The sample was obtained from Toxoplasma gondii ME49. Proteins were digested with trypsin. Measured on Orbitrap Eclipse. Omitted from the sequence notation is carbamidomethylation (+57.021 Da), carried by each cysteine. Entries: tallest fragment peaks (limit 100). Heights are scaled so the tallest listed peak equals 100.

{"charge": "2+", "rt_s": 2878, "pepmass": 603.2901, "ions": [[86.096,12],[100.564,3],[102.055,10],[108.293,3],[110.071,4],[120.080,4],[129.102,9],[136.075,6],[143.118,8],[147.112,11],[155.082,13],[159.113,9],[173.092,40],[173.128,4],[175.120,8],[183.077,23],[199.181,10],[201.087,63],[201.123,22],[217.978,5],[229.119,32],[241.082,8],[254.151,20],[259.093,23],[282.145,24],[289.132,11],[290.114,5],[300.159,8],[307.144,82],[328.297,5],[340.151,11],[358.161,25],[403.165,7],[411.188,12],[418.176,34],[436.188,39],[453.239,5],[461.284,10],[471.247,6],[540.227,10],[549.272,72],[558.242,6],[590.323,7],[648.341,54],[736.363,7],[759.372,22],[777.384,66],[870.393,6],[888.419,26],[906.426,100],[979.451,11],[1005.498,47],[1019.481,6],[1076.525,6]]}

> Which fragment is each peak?
147.11 (y1), 307.14 (y2), 436.19 (y3), 549.27 (y4), 648.34 (y5), 777.38 (y6), 906.43 (y7), 1005.50 (y8), 1076.53 (y9), 201.09 (b2), 300.16 (b3), 558.24 (b5), 129.10 (y1-H2O), 289.13 (y2-H2O), 290.11 (y2-NH3), 418.18 (y3-H2O), 759.37 (y6-H2O), 888.42 (y7-H2O), 183.08 (b2-H2O), 282.15 (b3-H2O), 411.19 (b4-H2O), 540.23 (b5-H2O), 102.06 (a1), 173.09 (a2), 201.12 (internal VE-CO), 229.12 (internal VE), 241.08 (internal EE-H2O), 259.09 (internal EE), 340.15 (internal VEE-H2O), 358.16 (internal VEE), 403.17 (internal LEC), 471.25 (internal EEVL), 86.10 (immonium L/I)

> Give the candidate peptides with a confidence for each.
* EAVEEVLECK, probability 99%

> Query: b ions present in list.
b2, b3 and b5.

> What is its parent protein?
N-acetylgalactosaminide beta-1,3-galactosyltransferase (TGME49_239752, S8FAQ9), residues 718 to 727.

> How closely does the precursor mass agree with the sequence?
Theory gives m/z 603.2896; the error is then +0.9 ppm.